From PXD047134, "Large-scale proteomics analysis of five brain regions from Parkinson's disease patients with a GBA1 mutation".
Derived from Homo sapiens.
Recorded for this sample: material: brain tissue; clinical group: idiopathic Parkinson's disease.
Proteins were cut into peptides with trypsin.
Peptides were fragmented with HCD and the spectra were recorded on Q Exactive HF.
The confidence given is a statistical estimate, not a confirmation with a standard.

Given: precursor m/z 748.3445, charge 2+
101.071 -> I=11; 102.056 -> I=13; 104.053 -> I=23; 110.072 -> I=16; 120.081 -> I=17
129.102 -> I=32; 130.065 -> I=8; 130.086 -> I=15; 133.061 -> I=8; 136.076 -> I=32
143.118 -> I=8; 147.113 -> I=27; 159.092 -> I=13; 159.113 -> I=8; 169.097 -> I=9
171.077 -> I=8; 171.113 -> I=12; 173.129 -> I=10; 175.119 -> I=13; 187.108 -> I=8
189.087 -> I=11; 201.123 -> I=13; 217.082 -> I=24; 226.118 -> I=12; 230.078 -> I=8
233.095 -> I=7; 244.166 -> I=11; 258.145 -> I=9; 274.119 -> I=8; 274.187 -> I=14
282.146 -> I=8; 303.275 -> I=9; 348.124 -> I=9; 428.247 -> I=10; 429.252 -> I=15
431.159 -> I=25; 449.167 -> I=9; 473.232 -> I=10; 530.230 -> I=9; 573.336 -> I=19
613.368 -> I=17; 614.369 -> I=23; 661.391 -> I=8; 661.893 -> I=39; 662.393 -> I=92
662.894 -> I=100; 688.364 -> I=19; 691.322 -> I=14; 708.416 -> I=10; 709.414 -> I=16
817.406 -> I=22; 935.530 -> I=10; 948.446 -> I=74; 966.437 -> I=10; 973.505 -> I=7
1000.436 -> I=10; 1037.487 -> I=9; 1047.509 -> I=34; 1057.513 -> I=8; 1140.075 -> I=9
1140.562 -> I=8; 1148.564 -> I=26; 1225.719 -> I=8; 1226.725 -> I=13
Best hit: TDMTVMEDAVEVR
Conf.: 0.99
Mods: none
Chemical formula: C60H102N16O24S2
Precursor mass error: +3.4 ppm
Order not shown by the fragments: T1-D2, A9-E11
Explained peaks:
101.071 -> I=11 [none]; 102.056 -> I=13 [imm(E)]; 104.053 -> I=23 [imm(M)]; 110.072 -> I=16 [none]; 120.081 -> I=17 [none]
129.102 -> I=32 [none]; 130.065 -> I=8 [none]; 130.086 -> I=15 [none]; 133.061 -> I=8 [none]; 136.076 -> I=32 [none]
143.118 -> I=8 [none]; 147.113 -> I=27 [none]; 159.092 -> I=13 [none]; 159.113 -> I=8 [none]; 169.097 -> I=9 [none]
171.077 -> I=8 [none]; 171.113 -> I=12 [none]; 173.129 -> I=10 [none]; 175.119 -> I=13 [y1]; 187.108 -> I=8 [none]
189.087 -> I=11 [a2]; 201.123 -> I=13 [none]; 217.082 -> I=24 [b2]; 226.118 -> I=12 [none]; 230.078 -> I=8 [none]
233.095 -> I=7 [none]; 244.166 -> I=11 [none]; 258.145 -> I=9 [none]; 274.119 -> I=8 [none]; 274.187 -> I=14 [y2]
282.146 -> I=8 [none]; 303.275 -> I=9 [none]; 348.124 -> I=9 [b3]; 428.247 -> I=10 [none]; 429.252 -> I=15 [none]
431.159 -> I=25 [b4-H2O]; 449.167 -> I=9 [b4]; 473.232 -> I=10 [none]; 530.230 -> I=9 [b5-H2O]; 573.336 -> I=19 [y5]
613.368 -> I=17 [none]; 614.369 -> I=23 [none]; 661.391 -> I=8 [none]; 661.893 -> I=39 [none]; 662.393 -> I=92 [none]
662.894 -> I=100 [none]; 688.364 -> I=19 [y6]; 691.322 -> I=14 [none]; 708.416 -> I=10 [none]; 709.414 -> I=16 [none]
817.406 -> I=22 [y7]; 935.530 -> I=10 [none]; 948.446 -> I=74 [y8]; 966.437 -> I=10 [none]; 973.505 -> I=7 [none]
1000.436 -> I=10 [none]; 1037.487 -> I=9 [none]; 1047.509 -> I=34 [y9]; 1057.513 -> I=8 [none]; 1140.075 -> I=9 [none]
1140.562 -> I=8 [none]; 1148.564 -> I=26 [y10]; 1225.719 -> I=8 [none]; 1226.725 -> I=13 [none]